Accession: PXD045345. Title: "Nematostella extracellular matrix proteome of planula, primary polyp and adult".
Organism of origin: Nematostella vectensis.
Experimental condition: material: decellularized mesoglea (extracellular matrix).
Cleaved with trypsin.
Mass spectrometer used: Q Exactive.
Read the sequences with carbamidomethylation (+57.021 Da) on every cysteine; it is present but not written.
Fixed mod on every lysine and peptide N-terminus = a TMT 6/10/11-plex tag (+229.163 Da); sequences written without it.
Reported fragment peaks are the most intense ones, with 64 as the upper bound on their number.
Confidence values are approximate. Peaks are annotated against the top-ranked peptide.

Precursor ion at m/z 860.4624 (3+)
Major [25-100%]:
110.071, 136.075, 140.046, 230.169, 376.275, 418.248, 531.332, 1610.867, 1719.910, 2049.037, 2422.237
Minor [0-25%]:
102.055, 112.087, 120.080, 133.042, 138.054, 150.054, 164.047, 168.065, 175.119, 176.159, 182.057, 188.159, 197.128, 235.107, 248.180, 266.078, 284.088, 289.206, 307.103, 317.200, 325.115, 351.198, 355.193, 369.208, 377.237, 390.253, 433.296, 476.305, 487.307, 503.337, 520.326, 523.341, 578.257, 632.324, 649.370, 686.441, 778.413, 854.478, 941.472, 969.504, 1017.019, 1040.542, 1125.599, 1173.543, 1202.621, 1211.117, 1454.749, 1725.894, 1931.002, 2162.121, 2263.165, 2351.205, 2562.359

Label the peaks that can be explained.
376.28 (y1 +K) | 433.30 (y2 +G) | 520.33 (y3 +S) | 649.37 (y4 +E) | 778.41 (y5 +E) | 941.47 (y6 +Y) | 1040.54 (y7 +V) | 1610.87 (y12) | 1725.89 (y13 +D) | 2049.04 (y16 +PPE) | 2162.12 (y17 +L) | 2263.17 (y18 +T) | 317.20 (b1 +S) | 418.25 (b2 +T) | 531.33 (b3 +L) | 854.48 (b6 +PPE) | 969.50 (b7 +D) | 1125.60 (b8 +R) | 1931.00 (b15) | 289.21 (a1) | 390.25 (a2) | 503.34 (a3) | 102.06 (imm(E)) | 112.09 (imm(R-NH3)) | 120.08 (imm(F)) | 136.08 (imm(Y)) | 230.17 (cleaved tag)

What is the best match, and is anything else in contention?
STLPPEDRPFGIVYEESGK 99%

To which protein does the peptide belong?
Uncharacterized protein (NEMVEDRAFT_v1g246312, A7SN52), residues 203 to 221.

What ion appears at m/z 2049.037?
The peak at m/z 2049.037 is y16: the last 16 residues (PPEDRPFGIVYEESGK), charge 1+.

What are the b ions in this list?
b1, b2, b3, b6, b7, b8 and b15.